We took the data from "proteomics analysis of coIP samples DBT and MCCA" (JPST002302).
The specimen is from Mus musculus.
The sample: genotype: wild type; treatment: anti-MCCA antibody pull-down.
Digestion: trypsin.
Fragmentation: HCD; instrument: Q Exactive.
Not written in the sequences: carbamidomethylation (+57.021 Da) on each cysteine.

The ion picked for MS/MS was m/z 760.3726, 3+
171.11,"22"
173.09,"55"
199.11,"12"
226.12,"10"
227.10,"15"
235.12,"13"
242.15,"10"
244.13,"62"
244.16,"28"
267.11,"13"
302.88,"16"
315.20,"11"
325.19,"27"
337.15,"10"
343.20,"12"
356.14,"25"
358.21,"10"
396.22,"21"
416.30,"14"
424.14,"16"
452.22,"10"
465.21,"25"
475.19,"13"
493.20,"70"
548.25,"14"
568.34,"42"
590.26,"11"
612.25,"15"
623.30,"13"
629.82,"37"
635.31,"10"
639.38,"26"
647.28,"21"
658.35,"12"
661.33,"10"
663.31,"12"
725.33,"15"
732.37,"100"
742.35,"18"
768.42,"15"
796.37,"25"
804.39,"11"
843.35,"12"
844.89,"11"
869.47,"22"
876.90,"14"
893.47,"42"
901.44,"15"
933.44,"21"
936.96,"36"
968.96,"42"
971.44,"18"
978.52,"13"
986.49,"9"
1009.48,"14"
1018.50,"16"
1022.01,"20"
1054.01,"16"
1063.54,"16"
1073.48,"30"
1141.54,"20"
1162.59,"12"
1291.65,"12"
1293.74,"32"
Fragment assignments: b2 173.09; b3-H2O 226.12; AAV internal 242.15; b3 244.13; a4 315.20; b4-H2O 325.19; b4 343.20; b5-H2O 396.22; y4 452.22; y5-CH4SO 548.25; y5 612.25; y6-CH4SO 661.33; y6 725.33; y7-CH4SO 732.37; y7 796.37; y15-CH4SO++ 844.89; y15++ 876.90; y16-CH4SO++ 901.44; y16++ 933.44; y17-CH4SO++ 936.96; y17++ 968.96; y18-CH4SO++ 986.49; y18-H2O++ 1009.48; y18++ 1018.50; y19-CH4SO++ 1022.01; y19++ 1054.01
Candidates, best first:
* TAAVALQEEREDAVALCSM(ox)AK - fairly high
Chemical formula: C93H159N27O35S2; Error: +1.2 ppm; Bonds covered: 9 of 20; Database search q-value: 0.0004; Organism: Mus musculus; Neutral mass: 2278.096 Da; Order not fixed by the main ion series: T1-A2, Q7-V14, S18-K21